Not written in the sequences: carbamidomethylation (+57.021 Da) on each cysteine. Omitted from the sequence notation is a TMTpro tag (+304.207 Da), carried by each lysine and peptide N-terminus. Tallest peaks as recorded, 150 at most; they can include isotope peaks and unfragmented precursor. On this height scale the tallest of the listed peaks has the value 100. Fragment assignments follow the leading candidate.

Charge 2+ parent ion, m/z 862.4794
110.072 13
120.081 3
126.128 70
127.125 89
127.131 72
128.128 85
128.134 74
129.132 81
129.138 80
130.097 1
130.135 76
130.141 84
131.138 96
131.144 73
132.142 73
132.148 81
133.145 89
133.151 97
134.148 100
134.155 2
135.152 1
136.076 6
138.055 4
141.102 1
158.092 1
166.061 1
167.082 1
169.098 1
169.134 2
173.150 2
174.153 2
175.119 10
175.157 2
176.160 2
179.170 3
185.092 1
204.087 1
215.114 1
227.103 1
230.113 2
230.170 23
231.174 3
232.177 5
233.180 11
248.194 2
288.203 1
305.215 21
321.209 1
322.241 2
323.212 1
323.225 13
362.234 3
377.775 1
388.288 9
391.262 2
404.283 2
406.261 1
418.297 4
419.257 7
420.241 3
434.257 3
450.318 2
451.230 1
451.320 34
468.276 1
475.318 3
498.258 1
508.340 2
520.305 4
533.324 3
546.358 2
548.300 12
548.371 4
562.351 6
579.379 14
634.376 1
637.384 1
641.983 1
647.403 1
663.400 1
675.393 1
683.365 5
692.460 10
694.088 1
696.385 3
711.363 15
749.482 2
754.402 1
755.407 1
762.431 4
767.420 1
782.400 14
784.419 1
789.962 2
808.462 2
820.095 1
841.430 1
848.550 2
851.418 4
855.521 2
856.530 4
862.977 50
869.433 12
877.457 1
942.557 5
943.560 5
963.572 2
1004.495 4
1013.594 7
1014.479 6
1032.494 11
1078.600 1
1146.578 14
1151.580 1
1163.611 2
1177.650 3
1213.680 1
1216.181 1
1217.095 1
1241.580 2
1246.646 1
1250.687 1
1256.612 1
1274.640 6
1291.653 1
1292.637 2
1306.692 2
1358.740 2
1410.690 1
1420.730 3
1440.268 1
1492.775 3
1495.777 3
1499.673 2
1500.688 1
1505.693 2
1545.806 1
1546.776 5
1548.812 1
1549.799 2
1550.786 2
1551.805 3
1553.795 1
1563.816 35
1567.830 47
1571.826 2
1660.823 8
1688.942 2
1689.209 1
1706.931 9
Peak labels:
y1 +K 451.32
y2 +Q 579.38
y3 +L 692.46
y4 +Y 855.52
y5 +S 942.56
y6 +A 1013.59
b1 +N 419.26
b2 +E 548.30
b3 +Y 711.36
b4 +A 782.40
b5 +S 869.43
b6 +Y 1032.49
y2-NH3 562.35
b5-H2O 851.42
b6-H2O 1014.48
b8-NH3 1256.61
a1 391.26
a2 520.31
a3 683.37
a4 754.40
a6 1004.50
immonium Y 136.08
whole tag 305.22
reporter 126.13
reporter 127.13
reporter 127.13
reporter 128.13
reporter 128.13
reporter 129.13
reporter 129.14
reporter 130.14
reporter 130.14
reporter 131.14
reporter 131.14
reporter 132.14
reporter 132.15
reporter 133.15
reporter 133.15
reporter 134.15
reporter 134.16
reporter 135.15
y5 isotope 943.56
Candidate: NEYASYLQK
Match confidence: 0.99
Precursor error: +0.3 ppm; Share of listed intensity explained: 78%; Cleavages seen: 8 of 8; Taxon: Python bivittatus; Order not fixed by the main ion series: none

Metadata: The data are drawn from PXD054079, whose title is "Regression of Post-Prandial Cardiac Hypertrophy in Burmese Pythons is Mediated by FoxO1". Source species: Python bivittatus. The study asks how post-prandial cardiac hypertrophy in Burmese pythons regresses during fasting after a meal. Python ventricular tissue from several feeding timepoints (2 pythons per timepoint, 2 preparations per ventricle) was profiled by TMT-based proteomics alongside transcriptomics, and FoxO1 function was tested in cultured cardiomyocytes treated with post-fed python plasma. Proteolysis was carried out with trypsin. What were the spectra measured on? Q Exactive HF-X. Note that fragments of known charge are reported as if singly charged.